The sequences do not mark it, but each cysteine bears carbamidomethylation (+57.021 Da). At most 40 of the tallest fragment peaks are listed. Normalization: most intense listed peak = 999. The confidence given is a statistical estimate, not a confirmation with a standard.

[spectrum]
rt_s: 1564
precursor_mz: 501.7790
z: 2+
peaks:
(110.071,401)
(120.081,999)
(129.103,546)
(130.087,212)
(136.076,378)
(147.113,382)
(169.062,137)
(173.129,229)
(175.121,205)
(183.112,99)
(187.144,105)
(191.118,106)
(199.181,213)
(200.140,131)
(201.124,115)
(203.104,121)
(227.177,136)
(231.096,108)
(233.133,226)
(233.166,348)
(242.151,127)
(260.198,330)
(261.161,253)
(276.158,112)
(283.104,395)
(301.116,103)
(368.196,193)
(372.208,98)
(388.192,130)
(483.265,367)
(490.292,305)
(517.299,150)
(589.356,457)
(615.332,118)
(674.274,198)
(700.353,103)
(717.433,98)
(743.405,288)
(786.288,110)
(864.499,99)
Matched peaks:
129.10	y1-H2O+
130.09	y1-NH3+
147.11	y1+
169.06	b2-H2O+
260.20	y2+
283.10	b3-H2O+
301.12	b3+
372.21	y3-NH3+
490.29	y4+
589.36	y5+
Assignment: EGNIVTQ[Deamidated]IK (98%)
Modified residues: deamidation on Q7
Formula: C43H75N11O16
Theoretical neutral mass: 1001.5393 Da
Matched intensity: 32%
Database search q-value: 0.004
Measured neutral mass: 1001.543 Da
Order not shown by the fragments: E1-N3, T6-Q7

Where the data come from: The sample was taken from Arabidopsis thaliana. Sample conditions: strain: Col-0; genotype: wild type; treatment: 15N metabolic labelling. Proteins were cut into peptides with trypsin. The peptide ions were fragmented by HCD; the mass spectrometer was Orbitrap Exploris 240.